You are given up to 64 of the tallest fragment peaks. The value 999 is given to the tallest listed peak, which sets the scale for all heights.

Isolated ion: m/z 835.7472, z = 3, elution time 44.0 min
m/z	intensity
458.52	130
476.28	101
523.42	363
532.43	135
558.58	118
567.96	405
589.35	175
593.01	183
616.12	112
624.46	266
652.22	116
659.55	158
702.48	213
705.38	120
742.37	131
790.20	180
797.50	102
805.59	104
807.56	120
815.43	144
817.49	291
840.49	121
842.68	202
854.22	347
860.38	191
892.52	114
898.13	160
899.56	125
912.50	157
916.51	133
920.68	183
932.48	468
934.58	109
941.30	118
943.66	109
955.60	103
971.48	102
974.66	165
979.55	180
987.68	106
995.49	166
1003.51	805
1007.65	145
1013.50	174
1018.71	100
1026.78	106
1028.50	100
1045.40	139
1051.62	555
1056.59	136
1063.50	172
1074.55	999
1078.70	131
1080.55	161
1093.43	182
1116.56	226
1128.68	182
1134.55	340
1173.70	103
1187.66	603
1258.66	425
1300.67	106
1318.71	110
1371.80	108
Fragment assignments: 589.35 y4 | 702.48 y5 | 817.49 y6 | 932.48 y7 | 1003.51 y8 | 1074.55 y9 | 1187.66 y10 | 1258.66 y11 | 1371.80 y12 | 476.28 b4 | 705.38 b7 | 934.58 b10 | 1063.50 b11 | 1134.55 b12 | 567.96 b12(2+) | 624.46 b13(2+) | 1318.71 b14 | 1056.59 y9-H2O | 815.43 b9-H2O | 1300.67 b14-H2O | 1116.56 b22(2+) or b12-H2O
Shortlist:
1. M(ox)TNLGTAGATEALAIAADDLWEVR 99%
Mods: oxidation on M1 | Calculated monoisotopic mass: 2504.2217 Da | Error: -0.8 ppm | Share of listed intensity explained: 48% | Backbone bonds with an ion: 13 of 23 | Order not shown by the fragments: M1-L4, G5-A7, G8-T10, W21-R24

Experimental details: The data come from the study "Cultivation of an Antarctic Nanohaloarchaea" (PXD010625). The sample: run type: fraction series; organism: Candidatus Nanohaloarchaeum antarcticus with Halorubrum lacusprofundi (enrichment co-culture); material: cells (whole cell protein extract); extract: SDS-PAGE gel slice, in-gel trypsin digest; fraction: gel slice below 52 kDa. Enzymatic digestion was performed using trypsin. Instrument for these spectra: Orbitrap Fusion Lumos. Fragment m/z values are accurate only to about 0.5.